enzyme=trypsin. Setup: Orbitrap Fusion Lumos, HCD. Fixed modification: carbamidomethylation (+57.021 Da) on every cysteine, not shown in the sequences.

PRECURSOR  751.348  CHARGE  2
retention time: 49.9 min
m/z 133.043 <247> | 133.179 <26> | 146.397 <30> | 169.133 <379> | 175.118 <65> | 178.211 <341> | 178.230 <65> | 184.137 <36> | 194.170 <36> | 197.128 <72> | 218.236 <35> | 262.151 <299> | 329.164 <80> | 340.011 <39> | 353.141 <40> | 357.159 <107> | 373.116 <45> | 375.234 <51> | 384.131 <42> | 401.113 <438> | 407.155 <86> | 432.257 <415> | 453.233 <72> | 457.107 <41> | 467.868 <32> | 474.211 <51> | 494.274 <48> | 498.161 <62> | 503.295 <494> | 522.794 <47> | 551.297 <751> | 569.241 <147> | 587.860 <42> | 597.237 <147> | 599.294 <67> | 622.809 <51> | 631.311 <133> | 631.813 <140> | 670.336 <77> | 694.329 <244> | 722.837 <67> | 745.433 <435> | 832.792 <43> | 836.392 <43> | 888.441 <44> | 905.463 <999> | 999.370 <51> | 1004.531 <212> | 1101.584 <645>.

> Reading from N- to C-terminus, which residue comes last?
R, arginine.

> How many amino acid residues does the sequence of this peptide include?
Residues: 12.

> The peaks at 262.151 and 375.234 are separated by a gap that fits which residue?
The match is leucine or isoleucine (L/I): gap 113.083, residue mass 113.084.

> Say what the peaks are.
175.118  y(1)+ +R
262.151  y(2)+ +S
375.234  y(3)+ +I
432.257  y(4)+ +G
503.295  y(5)+ +A
745.433  y(6)+ +K[GG]
905.463  y(7)+ +C
453.233  y(7)++
1004.531  y(8)+ +V
1101.584  y(9)+ +P
551.297  y(9)++
631.311  y(10)++ +C
401.113  b(3)+ +[Gln->pyro-Glu]-QEC
498.161  b(4)+ +P
597.237  b(5)+ +V
888.441  y(7)-NH3+
373.116  a(3)+
569.241  a(5)+
169.133  int. PV-CO
197.128  int. PV
357.159  int. CPV
474.211  int. CK[GG]A
599.294  int. PVCK[GG]
670.336  int. PVCK[GG]A
133.043  imm(C(cam))
631.813  y(10)++ isotope

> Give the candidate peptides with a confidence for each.
[Gln->pyro-Glu]-QECPVCK[GG]AGISR
Certainty: 99%